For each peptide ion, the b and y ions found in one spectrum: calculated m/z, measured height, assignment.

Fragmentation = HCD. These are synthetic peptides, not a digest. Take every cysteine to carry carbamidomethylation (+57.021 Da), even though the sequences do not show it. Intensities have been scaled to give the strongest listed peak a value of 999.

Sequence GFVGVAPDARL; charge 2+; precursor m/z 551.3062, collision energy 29
205.10 430 b2
286.16 70 y5^2
304.17 140 b3
321.68 40 y6^2
359.24 270 y3
361.19 230 b4
449.26 40 y9^2
460.26 90 b5
474.27 30 y4
531.29 50 b6
571.32 639 y5
642.36 799 y6
741.43 180 y7
798.45 999 y8
897.52 160 y9

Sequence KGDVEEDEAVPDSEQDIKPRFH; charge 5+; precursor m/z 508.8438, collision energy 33
156.08 999 y1
186.12 20 b2
230.13 10 y3^2
265.13 10 b5^2
266.50 30 y6^3
278.65 40 y4^2
301.15 90 b3
303.15 30 y2
342.70 50 y5^2
399.24 140 y6^2
400.22 240 b4
451.69 30 b8^2
456.76 30 y7^2
459.25 40 y3
490.24 789 y12^3
520.79 70 y8^2
523.27 10 y13^3
529.26 200 b5
556.30 679 y4
585.31 50 y9^2
628.82 270 y10^2
658.30 90 b6
671.32 10 y17^3
684.39 150 y5
686.34 260 y11^2
714.33 60 y18^3
734.86 400 y12^2
773.33 150 b7
784.40 20 y13^2
797.48 70 y6
902.37 110 b8
912.51 50 y7
973.41 130 b9
1040.56 20 y8
1072.48 10 b10

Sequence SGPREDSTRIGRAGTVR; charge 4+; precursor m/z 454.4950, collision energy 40
145.06 200 b2
175.12 999 y1
274.19 60 y2
321.65 40 b6^2
329.21 90 y9^3
330.20 100 y6^2
358.71 140 y7^2
362.89 100 y10^3
365.16 20 b7^2
375.24 50 y3
391.90 939 y11^3
398.21 80 b4
415.25 290 y8^2
430.24 100 y12^3
432.26 160 y4
438.23 50 b12^3
473.26 170 y13^3
493.30 130 y9^2
493.74 30 b9^2
503.29 140 y5
514.60 60 b15^3
525.29 40 y14^3
527.26 60 b5
543.83 60 y10^2
547.62 60 b16^3
557.64 60 y15^3
576.65 40 y16^3
587.34 50 y11^2
642.28 589 b6
644.86 30 y12^2
659.39 30 y6
692.36 50 b13^2
709.38 40 y13^2
729.32 120 b7
771.39 20 b15^2
830.36 100 b8

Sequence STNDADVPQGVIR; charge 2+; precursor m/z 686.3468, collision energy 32
175.12 50 y1
189.09 70 b2
288.20 50 y2
303.13 10 b3
335.21 20 y6^2
418.16 70 b4
444.29 50 y4
489.19 20 b5
572.35 20 y5
604.22 50 b6
669.40 999 y6
703.29 20 b7
768.47 220 y7
883.50 250 y8
954.54 130 y9
1069.56 80 y10
1183.61 50 y11

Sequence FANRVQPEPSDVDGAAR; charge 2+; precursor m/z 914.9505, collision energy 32
175.12 250 y1
219.11 40 b2
246.16 20 y2
317.19 10 y3
333.16 30 b3
374.21 999 y4
489.26 130 b4
588.31 480 y6
621.29 20 y12^2
703.34 30 y7
716.38 180 b6
748.88 20 y14^2
756.86 10 b14^2
805.90 10 y15^2
841.42 20 y16^2
887.42 270 y9
942.48 270 b8
1016.46 20 y10
1113.52 280 y11
1126.56 20 b10
1241.59 400 b11
1340.64 100 y13
1455.69 420 b13
1583.74 20 b15
1654.78 40 b16

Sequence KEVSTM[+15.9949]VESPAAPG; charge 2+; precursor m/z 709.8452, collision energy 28
173.09 999 y2
244.13 80 y3
357.21 10 b3
412.22 30 y5
504.24 20 b9^2
552.77 30 b10^2
588.28 40 b11^2
623.80 30 b12^2
672.33 20 b13^2
692.33 20 b6
791.40 20 b7
920.44 50 b8
1007.47 100 b9
1175.56 70 b11
1246.60 320 b12

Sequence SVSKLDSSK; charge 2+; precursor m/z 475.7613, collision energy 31
147.11 230 y1
187.11 360 b2
234.14 160 y2
274.14 40 b3
321.18 180 y3
339.20 50 y6^2
382.71 300 y7^2
432.25 70 y8^2
436.20 150 y4
515.32 30 b5
549.29 300 y5
630.35 60 b6
677.38 110 y6
764.41 999 y7
804.41 10 b8

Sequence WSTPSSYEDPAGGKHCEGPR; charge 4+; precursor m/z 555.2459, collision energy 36
175.12 70 y1
272.17 40 y2
274.12 50 b2
309.64 20 y5^2
329.19 210 y3
375.17 30 b3
378.17 180 y6^2
389.19 290 y11^3
427.53 20 y12^3
442.21 40 y7^2
458.24 70 y4
470.72 40 y8^2
499.24 410 y9^2
534.75 529 y10^2
583.28 999 y11^2
615.27 30 y17^3
618.27 320 y5
640.79 130 y12^2
646.28 30 b6
705.31 100 y13^2
755.33 440 y6
786.85 30 y14^2
809.35 20 b7
830.36 60 y15^2
873.88 70 y16^2
883.42 50 y7
940.44 50 y8
997.46 190 y9
1068.50 110 y10
1165.55 60 y11

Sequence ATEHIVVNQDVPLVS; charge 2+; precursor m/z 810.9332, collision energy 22
205.12 70 y2
415.26 999 y4
514.32 20 y5
552.28 30 b5
554.28 130 b10^2
603.81 200 b11^2
651.35 80 b6
652.34 210 b12^2
708.88 320 b13^2
750.41 110 b7
758.41 230 b14^2
864.46 30 b8
871.45 10 y8
992.52 30 b9
1107.54 70 b10
1206.61 759 b11
1416.75 30 b13

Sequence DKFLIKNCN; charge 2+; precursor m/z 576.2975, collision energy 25
133.06 80 y1
244.13 679 b2
293.09 90 y2
391.20 470 b3
407.13 170 y3
454.74 20 y7^2
504.28 400 b4
510.27 170 b8^2
518.78 460 y8^2
535.23 689 y4
617.37 330 b5
648.31 699 y5
761.40 699 y6
859.50 40 b7
908.47 999 y7
1019.53 20 b8